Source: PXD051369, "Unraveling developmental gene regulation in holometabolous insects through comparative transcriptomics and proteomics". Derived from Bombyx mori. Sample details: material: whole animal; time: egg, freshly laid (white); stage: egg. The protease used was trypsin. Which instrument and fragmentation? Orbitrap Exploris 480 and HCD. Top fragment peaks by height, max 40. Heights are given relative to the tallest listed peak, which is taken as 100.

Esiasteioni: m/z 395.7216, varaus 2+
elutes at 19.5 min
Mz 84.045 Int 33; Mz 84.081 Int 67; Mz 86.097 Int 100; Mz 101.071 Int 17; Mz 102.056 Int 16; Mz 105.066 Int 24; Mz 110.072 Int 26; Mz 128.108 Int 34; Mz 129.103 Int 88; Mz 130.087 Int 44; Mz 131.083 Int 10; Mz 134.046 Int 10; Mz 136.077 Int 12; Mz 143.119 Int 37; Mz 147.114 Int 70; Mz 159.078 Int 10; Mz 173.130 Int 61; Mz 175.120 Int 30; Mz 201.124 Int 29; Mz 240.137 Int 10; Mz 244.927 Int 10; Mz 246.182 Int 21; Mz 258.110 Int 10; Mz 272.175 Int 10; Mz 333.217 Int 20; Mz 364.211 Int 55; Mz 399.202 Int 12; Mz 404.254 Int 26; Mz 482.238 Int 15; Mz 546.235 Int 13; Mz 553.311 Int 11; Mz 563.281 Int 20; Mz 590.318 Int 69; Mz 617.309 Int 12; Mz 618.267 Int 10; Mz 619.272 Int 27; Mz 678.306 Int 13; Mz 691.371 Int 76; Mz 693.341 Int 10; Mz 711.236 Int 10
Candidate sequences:
* VTGEASVK (almost certain, 99%)
Mods: none
Calculated mass: 789.4232 Da
Precursor error: +6.8 ppm
Matched intensity: 54%
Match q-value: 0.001
Organism: Bombyx mori
Precursor neutral mass: 789.429 Da
Annotated peaks: 84.045 (E-H2O immonium) | 84.081 (K-NH3 immonium) | 102.056 (E immonium) | 129.103 (y1-H2O) | 130.087 (y1-NH3) | 147.114 (y1) | 173.130 (a2) | 201.124 (b2) | 240.137 (b3-H2O) | 246.182 (y2) | 258.110 (int(GEA)) | 333.217 (y3) | 404.254 (y4) | 590.318 (y6) | 691.371 (y7)